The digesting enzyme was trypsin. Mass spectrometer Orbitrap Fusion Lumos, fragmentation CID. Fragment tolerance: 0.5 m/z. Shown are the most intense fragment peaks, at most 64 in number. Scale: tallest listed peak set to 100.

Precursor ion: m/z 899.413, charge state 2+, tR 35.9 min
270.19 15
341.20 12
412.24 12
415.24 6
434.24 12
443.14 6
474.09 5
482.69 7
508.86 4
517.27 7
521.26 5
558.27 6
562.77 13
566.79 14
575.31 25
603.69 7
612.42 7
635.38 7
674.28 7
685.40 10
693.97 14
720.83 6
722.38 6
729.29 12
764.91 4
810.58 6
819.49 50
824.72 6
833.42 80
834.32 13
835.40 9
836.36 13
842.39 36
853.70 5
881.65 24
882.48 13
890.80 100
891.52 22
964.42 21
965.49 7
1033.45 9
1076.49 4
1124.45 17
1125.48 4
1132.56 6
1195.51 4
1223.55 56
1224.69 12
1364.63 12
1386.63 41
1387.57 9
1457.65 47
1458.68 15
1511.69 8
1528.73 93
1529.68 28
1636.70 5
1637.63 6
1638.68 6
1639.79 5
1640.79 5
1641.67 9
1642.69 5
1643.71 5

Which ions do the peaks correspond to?
y2 +HN	270.19
y3 +A	341.20
y4 +A	412.24
y5 +Y	575.31
y6 +V	674.28
y7 +C(+57.02)	834.32
y9 +NQ	1076.49
y12 +SNS	1364.63
b1 +(+304.21)-E	434.24
b2 +S	521.26
b3 +N	635.38
b4 +S	722.38
b5 +N	836.36
b6 +Q	964.42
b7 +C(+57.02)	1124.45
b8 +V	1223.55
b9 +Y	1386.63
b10 +A	1457.65
b11 +A	1528.73
b12++ +H	833.42
y5-NH3	558.27
b5-NH3	819.49
b11-NH3	1511.69
a8	1195.51
precursor-H2O++	890.80
y7 isotope	835.40
b6 isotope	965.49
b7 isotope	1125.48
b8 isotope	1224.69
b9 isotope	1387.57
b10 isotope	1458.68
b11 isotope	1529.68

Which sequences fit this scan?
(+304.21)-ESNSNQC(+57.02)VYAAHN
Match confidence: 0.99

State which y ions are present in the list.
y2, y3, y4, y5, y6, y7, y9 and y12.

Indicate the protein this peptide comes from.
Excitatory amino acid transporter 2 (Slc1a2, P31596), residues 530 to 542 (other genes whose proteins hold it: 6).

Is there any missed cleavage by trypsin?
Missed sites: 0.